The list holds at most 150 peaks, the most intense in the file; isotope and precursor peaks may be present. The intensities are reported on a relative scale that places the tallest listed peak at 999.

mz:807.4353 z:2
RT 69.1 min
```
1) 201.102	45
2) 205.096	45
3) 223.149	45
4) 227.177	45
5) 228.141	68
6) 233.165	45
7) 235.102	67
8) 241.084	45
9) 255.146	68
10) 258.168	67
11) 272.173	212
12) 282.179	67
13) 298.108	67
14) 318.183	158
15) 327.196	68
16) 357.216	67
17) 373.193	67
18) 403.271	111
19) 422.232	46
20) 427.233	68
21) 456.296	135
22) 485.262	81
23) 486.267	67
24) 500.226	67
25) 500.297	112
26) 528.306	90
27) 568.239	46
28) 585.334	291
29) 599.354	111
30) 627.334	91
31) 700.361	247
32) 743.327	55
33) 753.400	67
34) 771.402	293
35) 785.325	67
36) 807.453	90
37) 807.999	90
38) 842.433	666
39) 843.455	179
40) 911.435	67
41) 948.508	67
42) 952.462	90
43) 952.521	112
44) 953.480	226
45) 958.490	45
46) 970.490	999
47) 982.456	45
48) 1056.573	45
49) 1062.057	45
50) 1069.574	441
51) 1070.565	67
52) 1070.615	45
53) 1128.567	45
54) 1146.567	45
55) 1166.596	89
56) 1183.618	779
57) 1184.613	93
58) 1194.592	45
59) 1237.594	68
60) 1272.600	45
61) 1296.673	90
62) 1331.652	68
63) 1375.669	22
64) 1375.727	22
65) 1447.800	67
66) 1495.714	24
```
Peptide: LGFLNVQAADEALPR (confident)
Modified residues: none
Molecular formula: C72H116N20O22
Calculated monoisotopic mass: 1612.8573 Da
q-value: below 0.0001
Measured neutral mass: 1612.856 Da
Peak assignments: {"970.490": "y9", "1183.618": "y11", "842.433": "y8", "1069.574": "y10", "771.402": "y7", "585.334": "y5", "700.361": "y6", "953.480": "y9-NH3", "272.173": "y2", "318.183": "b3", "456.296": "y4", "1184.613": "y11 isotope", "1296.673": "y12", "1166.596": "y11-NH3", "255.146": "y2-NH3", "753.400": "y7-H2O", "205.096": "internal GF"}

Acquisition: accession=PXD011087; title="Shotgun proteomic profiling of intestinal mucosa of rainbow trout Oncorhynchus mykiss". The sample under study is from Oncorhynchus mykiss. Conditions of this sample: material: posterior intestinal mucosa; treatment: Yersinia ruckeri biotype 1 (CSF007-82) bath exposure; time: 3 days post exposure; extract: FASP tryptic digest. Proteolysis: trypsin. Note that the instrument was TripleTOF 5600.